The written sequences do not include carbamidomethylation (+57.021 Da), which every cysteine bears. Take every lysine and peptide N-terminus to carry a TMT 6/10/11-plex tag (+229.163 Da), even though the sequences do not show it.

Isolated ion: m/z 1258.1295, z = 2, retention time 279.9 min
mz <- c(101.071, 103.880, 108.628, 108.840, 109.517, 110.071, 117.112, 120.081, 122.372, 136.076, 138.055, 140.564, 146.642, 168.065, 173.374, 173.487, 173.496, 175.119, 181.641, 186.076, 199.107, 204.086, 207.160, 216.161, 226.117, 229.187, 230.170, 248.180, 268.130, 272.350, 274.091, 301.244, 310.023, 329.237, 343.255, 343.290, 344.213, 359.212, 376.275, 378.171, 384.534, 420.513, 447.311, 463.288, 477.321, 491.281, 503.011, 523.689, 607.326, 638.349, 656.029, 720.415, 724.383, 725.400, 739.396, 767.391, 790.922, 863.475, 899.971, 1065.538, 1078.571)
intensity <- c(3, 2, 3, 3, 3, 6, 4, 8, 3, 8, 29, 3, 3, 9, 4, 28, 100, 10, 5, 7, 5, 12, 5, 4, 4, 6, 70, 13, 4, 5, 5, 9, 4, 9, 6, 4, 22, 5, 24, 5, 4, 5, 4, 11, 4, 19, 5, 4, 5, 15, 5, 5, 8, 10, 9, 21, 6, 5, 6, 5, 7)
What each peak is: imm. Q = 101.07, imm. F = 120.08, y1+ = 175.12, intact tag = 230.17, b1+ = 344.21, a2+ = 463.29, b2+ = 491.28, b3+ = 638.35, a4+ = 739.40, b4+ = 767.39, b7+ = 1078.57
Shortlist: {"NFFEPTLLSNVTQEMLCSR": "90%"}
Precursor error: -0.2 ppm
Bond coverage: 6 of 18
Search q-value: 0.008
Neutral mass: 2514.244 Da
Stretches of unproven order: P5-L7, L8-S18

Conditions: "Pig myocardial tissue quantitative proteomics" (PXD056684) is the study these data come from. The sample was sourced from Sus scrofa domesticus. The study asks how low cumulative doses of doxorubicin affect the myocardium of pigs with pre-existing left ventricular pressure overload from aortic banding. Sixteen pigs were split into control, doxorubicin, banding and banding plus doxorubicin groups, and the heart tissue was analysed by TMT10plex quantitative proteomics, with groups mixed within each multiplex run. The digesting enzyme was trypsin. Which instrument and fragmentation? Orbitrap Fusion and HCD.